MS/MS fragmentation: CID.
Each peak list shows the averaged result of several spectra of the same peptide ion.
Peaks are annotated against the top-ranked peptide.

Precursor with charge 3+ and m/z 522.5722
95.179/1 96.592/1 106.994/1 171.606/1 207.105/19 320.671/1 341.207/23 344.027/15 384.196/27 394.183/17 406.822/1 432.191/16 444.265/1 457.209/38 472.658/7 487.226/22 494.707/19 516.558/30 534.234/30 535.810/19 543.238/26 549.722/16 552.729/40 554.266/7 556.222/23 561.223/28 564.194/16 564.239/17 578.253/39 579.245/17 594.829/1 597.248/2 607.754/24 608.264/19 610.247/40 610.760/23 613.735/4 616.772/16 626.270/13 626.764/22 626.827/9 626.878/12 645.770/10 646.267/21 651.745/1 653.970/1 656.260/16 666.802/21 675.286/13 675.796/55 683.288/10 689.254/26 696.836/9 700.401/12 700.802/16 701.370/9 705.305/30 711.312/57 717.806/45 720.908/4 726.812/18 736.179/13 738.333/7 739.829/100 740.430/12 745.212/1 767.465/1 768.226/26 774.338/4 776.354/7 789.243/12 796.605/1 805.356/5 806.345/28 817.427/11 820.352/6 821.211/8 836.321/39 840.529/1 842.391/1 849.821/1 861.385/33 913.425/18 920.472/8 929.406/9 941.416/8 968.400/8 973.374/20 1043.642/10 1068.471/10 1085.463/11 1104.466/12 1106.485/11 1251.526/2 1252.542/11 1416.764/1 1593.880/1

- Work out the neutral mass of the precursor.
  1564.695 Da, obtained as 3 × (m/z − 1.00728).

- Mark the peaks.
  {"y3 +FDL": 394.18, "y6 +SHS": 705.31, "y7 +N[Deamidated]": 820.35, "y9 +HF": 1104.47, "y9++": 552.73, "y10 +F": 1251.53, "y10++": 626.27, "y11++ +V": 675.80, "y12++ +A": 711.31, "y13++ +G": 739.83, "b8": 861.39, "b10 +SH": 1085.46, "b10++": 543.24, "b13++ +SFD": 717.81, "y11-H2O++": 666.80, "b10-NH3": 1068.47, "b10-H2O++": 534.23, "b11-NH3++": 578.25, "parent-H2O+++": 516.56, "int. VFH": 384.20, "int. FHF": 432.19}

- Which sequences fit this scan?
  1) SGAVFHFN[Deamidated]SHSFDL | very strong

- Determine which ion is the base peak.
  m/z 739.829 is assigned as y13++, that is, the last 13 residues (GAVFHFNSHSFDL), charge 2+.

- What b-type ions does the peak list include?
  b8, b10 and b13.

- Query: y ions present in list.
  y3, y6, y7, y9, y10, y11, y12 and y13.

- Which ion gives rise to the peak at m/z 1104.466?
  The annotation at m/z 1104.466 is y9, which stands for the last 9 residues (HFNSHSFDL), charge 1+.